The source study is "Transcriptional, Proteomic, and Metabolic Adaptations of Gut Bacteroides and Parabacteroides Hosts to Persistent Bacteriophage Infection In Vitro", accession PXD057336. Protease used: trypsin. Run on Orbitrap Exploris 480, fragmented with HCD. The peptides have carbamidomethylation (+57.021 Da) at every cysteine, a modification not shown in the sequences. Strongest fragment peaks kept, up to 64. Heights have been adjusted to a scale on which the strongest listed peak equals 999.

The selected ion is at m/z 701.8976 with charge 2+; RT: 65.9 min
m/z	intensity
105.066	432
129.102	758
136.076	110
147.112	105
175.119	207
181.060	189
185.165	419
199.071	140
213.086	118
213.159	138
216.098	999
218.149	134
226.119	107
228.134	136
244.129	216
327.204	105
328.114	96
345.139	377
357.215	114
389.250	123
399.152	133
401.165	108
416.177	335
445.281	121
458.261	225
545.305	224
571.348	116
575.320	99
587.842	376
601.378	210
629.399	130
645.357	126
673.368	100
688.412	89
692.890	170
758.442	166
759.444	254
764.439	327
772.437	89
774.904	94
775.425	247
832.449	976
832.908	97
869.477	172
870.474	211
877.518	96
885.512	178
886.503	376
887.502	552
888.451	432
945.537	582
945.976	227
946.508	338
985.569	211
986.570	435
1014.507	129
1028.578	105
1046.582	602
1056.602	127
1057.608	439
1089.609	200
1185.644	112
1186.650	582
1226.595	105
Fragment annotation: 175.119 y1; 389.250 y3; 575.320 y5; 775.425 y7; 832.449 y8; 945.537 y9; 1046.582 y10; 587.842 y11++; 645.357 y12++; 357.215 b3; 458.261 b4; 571.348 b5; 1028.578 y10-H2O; 692.890 precursor-H2O++
Plausible peptides: {"LDKTLGSIADLTR": "99%"}
Modifications: none; Share of listed intensity explained: 25%; Bond coverage: 9 of 12; Order taken from the database: S7-I8, A9-D10, L11-T12
Apparently also in the isolation window: SQEAVQEALNLAK, 2+, precursor 700.87. Ions: 147.112 y1; 216.098 b2; 218.149 y2; 345.139 b3; 416.177 b4; 629.399 y6; 758.442 y7; 886.503 y8; 985.569 y9; 1056.602 y10; 1185.644 y11